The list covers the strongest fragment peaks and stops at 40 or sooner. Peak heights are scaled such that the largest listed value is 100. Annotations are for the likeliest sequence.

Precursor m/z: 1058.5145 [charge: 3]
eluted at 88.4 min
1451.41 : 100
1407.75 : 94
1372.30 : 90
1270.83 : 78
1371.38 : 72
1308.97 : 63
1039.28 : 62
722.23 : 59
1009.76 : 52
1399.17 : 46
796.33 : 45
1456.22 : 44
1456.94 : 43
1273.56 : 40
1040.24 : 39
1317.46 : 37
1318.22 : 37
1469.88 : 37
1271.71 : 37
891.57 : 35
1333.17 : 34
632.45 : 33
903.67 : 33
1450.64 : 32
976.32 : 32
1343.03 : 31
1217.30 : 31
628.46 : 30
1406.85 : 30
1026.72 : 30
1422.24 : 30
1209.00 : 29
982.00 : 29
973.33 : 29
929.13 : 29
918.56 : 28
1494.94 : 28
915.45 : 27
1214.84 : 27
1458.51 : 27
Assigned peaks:
mz,ion
628.46,b6
632.45,y7
1009.76,b28+++
1039.28,y19++
1217.30,y22++
1273.56,y23++
1317.46,y24++
1371.38,b25++
1406.85,b26++
1422.24,y26++
1450.64,y27++
1456.22,b27++
1469.88,b13
Proposed sequence: WSGPLSLQEVDEQPQHPLHVTYAGAAVDE - 90%
Theoretical neutral mass: 3172.5102 Da
Intensity explained: 31%
Cleavages seen: 12 of 28
Organism: Homo sapiens
Measured neutral mass: 3172.522 Da
Residues whose order the peaks leave open: W1-S2, P4-L5, Q8-V10, D11-Q13, P14-Y22, A23-A25

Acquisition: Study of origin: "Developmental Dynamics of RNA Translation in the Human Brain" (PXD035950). Organism(s): Homo sapiens. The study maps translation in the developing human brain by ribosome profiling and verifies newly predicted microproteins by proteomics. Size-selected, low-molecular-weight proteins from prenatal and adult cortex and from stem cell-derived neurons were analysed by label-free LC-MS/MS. Proteins were subjected to digestion with trypsin. Tandem mass spectra were obtained on LTQ Orbitrap Velos by means of CID fragmentation. Fragments were measured at unit resolution, so match them within 0.5 m/z.